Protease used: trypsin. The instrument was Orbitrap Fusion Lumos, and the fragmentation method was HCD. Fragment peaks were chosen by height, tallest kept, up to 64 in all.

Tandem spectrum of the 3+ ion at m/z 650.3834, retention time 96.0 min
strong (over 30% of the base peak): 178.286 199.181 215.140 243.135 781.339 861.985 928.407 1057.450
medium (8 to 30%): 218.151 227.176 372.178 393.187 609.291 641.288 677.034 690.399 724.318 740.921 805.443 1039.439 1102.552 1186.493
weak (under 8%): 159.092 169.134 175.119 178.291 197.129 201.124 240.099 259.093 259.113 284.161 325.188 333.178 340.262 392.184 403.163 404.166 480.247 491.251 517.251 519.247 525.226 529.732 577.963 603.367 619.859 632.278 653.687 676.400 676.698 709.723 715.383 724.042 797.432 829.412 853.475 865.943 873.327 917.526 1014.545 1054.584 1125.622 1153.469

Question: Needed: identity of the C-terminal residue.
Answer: Arginine (R)

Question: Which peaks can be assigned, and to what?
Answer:
y1	175.119
y5	603.367
y6	690.399
y8	917.526
y9	1054.584
y10	1125.622
y11++	619.859
y12++	676.400
y13++	740.921
y14++	805.443
y15++	861.985
b2	227.176
b3	340.262
y15-NH3++	853.475
a2	199.181
internal-LEE	372.178

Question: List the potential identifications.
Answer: {"LILEELLAHNLSMLALR": "99%"}

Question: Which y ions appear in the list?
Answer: y1, y5, y6, y8, y9, y10, y11, y12, y13, y14 and y15.